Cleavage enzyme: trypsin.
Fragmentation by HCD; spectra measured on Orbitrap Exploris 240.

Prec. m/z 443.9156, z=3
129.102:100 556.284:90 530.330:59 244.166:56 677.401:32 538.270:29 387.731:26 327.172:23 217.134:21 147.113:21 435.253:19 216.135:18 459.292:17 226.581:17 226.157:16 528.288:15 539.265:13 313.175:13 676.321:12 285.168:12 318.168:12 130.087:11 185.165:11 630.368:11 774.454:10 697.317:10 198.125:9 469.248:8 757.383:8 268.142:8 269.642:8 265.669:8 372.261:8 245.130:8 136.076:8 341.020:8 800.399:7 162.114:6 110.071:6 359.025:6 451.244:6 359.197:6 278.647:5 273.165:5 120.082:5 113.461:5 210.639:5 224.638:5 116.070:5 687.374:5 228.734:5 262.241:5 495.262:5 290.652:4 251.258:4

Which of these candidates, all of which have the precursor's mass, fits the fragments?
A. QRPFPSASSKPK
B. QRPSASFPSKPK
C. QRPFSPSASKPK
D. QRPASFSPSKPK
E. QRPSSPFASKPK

Final answer: E, QRPSSPFASKPK.

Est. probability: 99%
Fragment ions: 120.082 immonium F; 129.102 y1-18; 130.087 y1-17; 147.113 y1; 198.125 int SK-18; 216.135 int SK; 217.134 int PF-28; 226.157 y2-18; 244.166 y2; 245.130 int PF; 265.669 y5^2; 268.142 b2-17; 269.642 b5-18^2; 278.647 b5^2; 285.168 b2; 318.168 b6-18^2; 327.172 b6^2; 372.261 y3; 387.731 y7^2; 451.244 b4-18; 459.292 y4; 469.248 b4; 528.288 a5; 530.330 y5; 538.270 b5-18; 539.265 b5-17; 556.284 b5; 677.401 y6; 774.454 y7; 800.399 b7